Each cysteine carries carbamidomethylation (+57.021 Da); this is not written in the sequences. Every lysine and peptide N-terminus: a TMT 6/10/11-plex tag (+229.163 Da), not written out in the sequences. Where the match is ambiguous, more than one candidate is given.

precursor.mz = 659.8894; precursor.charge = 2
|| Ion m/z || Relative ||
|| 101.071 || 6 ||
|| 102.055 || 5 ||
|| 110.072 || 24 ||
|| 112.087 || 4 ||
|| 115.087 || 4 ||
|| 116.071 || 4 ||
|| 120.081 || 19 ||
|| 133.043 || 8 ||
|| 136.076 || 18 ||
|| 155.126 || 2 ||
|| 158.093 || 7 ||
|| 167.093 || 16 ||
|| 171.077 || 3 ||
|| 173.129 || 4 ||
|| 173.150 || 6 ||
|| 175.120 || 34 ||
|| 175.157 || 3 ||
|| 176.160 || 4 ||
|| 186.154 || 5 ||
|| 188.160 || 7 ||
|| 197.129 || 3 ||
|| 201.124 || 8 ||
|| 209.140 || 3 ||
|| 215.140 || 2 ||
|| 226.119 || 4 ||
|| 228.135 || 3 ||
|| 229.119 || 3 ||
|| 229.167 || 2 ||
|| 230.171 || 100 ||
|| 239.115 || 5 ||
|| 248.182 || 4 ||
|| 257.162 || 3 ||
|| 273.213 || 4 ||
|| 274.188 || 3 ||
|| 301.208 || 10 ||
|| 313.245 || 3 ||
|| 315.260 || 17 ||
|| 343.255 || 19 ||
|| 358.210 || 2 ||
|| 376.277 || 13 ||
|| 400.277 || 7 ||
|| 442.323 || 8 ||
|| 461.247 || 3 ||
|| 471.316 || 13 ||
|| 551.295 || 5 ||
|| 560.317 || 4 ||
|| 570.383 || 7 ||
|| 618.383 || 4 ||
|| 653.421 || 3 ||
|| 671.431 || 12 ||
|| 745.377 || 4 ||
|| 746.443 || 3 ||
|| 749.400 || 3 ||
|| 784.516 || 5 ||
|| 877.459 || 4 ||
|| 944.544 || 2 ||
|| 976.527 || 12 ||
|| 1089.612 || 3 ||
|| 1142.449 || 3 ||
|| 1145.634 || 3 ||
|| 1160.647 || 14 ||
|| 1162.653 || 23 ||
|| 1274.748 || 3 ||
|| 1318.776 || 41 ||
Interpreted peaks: {"230.171": "tag ion", "1318.776": "precursor", "175.120": "y_1", "343.255": "b_1", "315.260": "a_1", "976.527": "y_8", "671.431": "b_4", "133.043": "C(cam) immonium", "442.323": "b_2", "158.093": "y_1-17", "570.383": "b_3", "101.071": "Q immonium", "784.516": "b_5", "877.459": "y_7", "112.087": "R-17 immonium", "257.162": "y_2-17", "274.188": "y_2", "653.421": "b_4-18", "749.400": "y_6", "944.544": "b_6", "358.210": "y_3-17"}
Putative IDs:
* IVQTLCTVR, probability 0.99
Formula: C54[13C]4H104N15[15N]O16S
Precursor mass error: +0.1 ppm
Cleavages seen: 8 of 8
Source protein: Atypical kinase COQ8B, mitochondrial (COQ8B, Q96D53)
Neutral mass: 1317.764 Da

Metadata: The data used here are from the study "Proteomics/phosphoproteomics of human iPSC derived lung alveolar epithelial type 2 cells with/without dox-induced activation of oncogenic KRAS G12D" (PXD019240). The origin of the sample is Homo sapiens. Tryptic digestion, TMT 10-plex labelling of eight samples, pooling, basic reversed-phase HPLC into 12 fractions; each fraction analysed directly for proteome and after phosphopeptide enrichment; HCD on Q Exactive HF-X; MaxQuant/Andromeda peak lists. Digestion of the proteins employed trypsin. The mass spectrometer was Q Exactive HF-X. These are deconvoluted peaks, so an ion of higher charge, the precursor included, can appear at its 1+ m/z.